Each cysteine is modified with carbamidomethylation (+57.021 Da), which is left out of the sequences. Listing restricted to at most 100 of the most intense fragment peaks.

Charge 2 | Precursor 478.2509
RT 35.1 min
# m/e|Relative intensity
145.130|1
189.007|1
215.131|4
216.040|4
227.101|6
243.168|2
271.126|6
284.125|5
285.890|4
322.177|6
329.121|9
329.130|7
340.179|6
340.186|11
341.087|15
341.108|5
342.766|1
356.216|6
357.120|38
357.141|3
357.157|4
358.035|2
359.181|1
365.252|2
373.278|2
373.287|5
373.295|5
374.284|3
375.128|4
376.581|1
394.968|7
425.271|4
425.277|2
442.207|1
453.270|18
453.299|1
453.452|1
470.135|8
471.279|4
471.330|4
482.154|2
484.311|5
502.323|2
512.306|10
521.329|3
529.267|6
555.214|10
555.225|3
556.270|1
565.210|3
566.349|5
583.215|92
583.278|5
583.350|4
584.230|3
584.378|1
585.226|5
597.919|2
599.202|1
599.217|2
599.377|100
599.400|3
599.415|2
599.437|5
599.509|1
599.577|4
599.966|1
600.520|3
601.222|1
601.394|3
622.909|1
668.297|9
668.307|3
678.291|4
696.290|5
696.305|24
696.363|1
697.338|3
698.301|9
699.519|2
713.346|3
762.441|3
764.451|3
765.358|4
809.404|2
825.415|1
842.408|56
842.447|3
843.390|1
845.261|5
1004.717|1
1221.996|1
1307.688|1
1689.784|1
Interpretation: IY(+79.97)PELLK
ID confidence: almost certain, 98%
Mods: phosphorylation on Y2
Calculated monoisotopic mass: 954.4827 Da
Precursor error: +4.7 ppm
Share of listed intensity explained: 63%
Bond coverage: 5 of 6
Fragment ions:
mz,ion
373.278,y3
502.323,y4
599.377,y5
842.408,y6
357.120,b2
583.215,b4
696.305,b5
243.168,y2-NH3
484.311,y4-H2O
565.210,b4-H2O
678.291,b5-H2O
329.130,a2
555.225,a4
668.307,a5
227.101,internal PE
322.177,internal PEL-H2O
340.186,internal PEL
341.087,internal Y(+79.97)P
356.216,internal ELL
453.270,internal PELL
470.135,internal Y(+79.97)PE

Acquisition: Sample organism: Homo sapiens. Sample details: strain: HEK293T; material: cell lysate; extract: TiO2 phosphopeptide enrichment. Protease used: trypsin.